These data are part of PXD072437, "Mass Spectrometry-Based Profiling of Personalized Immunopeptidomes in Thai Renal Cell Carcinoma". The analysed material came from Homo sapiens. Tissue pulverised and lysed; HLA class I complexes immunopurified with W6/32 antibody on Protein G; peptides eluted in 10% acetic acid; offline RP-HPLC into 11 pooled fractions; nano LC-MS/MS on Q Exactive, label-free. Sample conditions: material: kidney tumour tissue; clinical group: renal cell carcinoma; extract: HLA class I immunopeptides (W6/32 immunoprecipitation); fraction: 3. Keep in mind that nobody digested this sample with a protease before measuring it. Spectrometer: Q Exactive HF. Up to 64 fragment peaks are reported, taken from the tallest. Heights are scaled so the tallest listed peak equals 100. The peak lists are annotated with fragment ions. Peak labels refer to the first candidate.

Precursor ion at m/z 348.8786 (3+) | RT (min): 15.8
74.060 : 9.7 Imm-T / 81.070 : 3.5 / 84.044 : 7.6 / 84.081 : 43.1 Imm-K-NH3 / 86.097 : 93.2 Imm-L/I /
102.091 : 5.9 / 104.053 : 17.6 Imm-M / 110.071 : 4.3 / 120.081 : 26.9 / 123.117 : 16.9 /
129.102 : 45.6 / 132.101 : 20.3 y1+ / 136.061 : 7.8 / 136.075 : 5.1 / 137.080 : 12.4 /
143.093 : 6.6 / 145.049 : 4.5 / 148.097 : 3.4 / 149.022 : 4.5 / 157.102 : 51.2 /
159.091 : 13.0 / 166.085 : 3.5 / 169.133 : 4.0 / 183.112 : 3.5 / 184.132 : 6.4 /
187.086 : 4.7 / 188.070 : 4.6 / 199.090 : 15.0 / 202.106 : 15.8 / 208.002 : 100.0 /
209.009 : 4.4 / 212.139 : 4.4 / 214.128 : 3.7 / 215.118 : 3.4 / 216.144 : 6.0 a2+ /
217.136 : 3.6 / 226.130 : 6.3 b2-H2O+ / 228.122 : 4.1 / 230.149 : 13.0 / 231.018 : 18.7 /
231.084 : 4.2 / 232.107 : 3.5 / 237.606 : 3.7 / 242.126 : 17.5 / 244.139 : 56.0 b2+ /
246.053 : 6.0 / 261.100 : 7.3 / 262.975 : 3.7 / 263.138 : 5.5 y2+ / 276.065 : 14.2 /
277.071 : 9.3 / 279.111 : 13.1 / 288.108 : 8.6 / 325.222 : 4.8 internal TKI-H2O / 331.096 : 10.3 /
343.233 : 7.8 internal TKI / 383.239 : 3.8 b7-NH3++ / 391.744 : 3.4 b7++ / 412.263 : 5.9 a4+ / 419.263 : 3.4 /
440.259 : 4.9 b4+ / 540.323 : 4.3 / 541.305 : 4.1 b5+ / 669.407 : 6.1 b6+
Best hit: RSPVTKIML, 99%
Monoisotopic mass: 1043.6161 Da; Backbone bonds with an ion: 6 of 8; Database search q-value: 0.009